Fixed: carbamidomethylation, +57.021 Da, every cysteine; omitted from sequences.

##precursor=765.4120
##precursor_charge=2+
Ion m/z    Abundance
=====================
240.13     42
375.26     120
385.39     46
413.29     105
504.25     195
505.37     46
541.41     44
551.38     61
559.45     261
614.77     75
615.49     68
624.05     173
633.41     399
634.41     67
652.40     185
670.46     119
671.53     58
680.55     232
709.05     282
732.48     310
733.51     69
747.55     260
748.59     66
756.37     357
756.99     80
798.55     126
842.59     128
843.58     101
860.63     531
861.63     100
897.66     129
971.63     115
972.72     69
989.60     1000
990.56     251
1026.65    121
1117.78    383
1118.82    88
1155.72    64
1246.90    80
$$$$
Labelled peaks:
375.26 → y3
504.25 → y4
633.41 → y5
732.48 → y6
860.63 → y7
989.60 → y8
1117.78 → y9
559.45 → y9 2+
1246.90 → y10
624.05 → y10 2+
680.55 → y11 2+
709.05 → y12 2+
413.29 → b4
541.41 → b5
670.46 → b6
798.55 → b7
897.66 → b8
1026.65 → b9
1155.72 → b10
842.59 → y7-H2O
971.63 → y8-H2O
652.40 → b6-H2O
385.39 → a4
756.37 → p-H2O 2+
505.37 → y4 iso1
634.41 → y5 iso1
671.53 → b6 iso1
733.51 → y6 iso1
861.63 → y7 iso1
972.72 → y8-H2O iso1
990.56 → y8 iso1
1118.82 → y9 iso1
Rank 1: LGLEKEQVEESIR
Conf.: firm, 99%
Other contenders: none
Mods: none
Calculated monoisotopic mass: 1528.8097 Da
Error: -0.2 ppm
From protein: Pyrroline-5-carboxylate reductase (proC, Q99TZ0)
Location: 192-204
Organism: Staphylococcus aureus
Precursor neutral mass: 1528.809 Da

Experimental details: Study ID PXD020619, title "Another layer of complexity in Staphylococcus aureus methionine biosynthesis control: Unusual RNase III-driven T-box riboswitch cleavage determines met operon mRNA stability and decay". The material is from Staphylococcus aureus subsp. aureus str. Newman. Conditions of this sample: strain: Newman; material: cells; medium: chemically defined medium without methionine; treatment: methionine addition after methionine deprivation; dose: 10 mM methionine. Peptides were produced with trypsin as the protease. MS2 resolution: low (0.5 m/z tolerance).